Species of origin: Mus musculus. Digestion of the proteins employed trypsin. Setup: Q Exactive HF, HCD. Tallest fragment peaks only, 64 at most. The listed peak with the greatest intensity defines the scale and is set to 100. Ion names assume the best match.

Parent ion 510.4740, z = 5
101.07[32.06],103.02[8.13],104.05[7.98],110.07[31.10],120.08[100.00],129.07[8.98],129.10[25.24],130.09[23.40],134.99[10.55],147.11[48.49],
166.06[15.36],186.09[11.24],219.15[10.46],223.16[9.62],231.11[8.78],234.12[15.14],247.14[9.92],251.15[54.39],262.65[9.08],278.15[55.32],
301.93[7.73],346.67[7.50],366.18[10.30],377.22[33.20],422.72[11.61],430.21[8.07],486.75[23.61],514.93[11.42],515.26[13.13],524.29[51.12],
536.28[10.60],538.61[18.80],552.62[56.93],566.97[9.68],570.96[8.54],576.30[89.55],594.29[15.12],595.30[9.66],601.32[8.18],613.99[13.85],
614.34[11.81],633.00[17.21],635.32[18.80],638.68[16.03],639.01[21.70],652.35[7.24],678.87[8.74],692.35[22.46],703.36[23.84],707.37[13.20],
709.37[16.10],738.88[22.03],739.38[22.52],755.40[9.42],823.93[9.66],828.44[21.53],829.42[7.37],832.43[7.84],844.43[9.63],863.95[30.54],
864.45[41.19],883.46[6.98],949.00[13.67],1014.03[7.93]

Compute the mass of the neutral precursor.
2547.334 Da. Working: subtract the proton mass 1.00728 from the m/z, then multiply by 5.

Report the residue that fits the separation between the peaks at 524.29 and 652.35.
The match is glutamine (Q): gap 128.06, residue mass 128.06.

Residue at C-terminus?
K (lysine).

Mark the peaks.
147.11  y1
278.15  y2
377.22  y3
524.29  y4
262.65  y4 2+
652.35  y5
709.37  y6
251.15  b2
366.18  b3
594.29  b5
707.37  b6
844.43  b7
422.72  b7 2+
486.75  b8 2+
536.28  b9 2+
828.44  b14 2+
552.62  b14 3+
863.95  b15 2+
576.30  b15 3+
613.99  b16 3+
949.00  b17 2+
633.00  b17 3+
129.10  y1-H2O
130.09  y1-NH3
635.32  y5-NH3
692.35  y6-NH3
346.67  y6-NH3 2+
223.16  a2
186.09  int(GQ)
219.15  int(FV-CO)
231.11  int(VM)
247.14  int(FV)
101.07  Q immonium
104.05  M immonium
110.07  H immonium
120.08  F immonium
864.45  b15 2+ isotope

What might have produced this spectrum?
- LHDVELHQVAERVEALGQFVMK (confidence 99%)

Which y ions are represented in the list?
y1, y2, y3, y4, y5 and y6.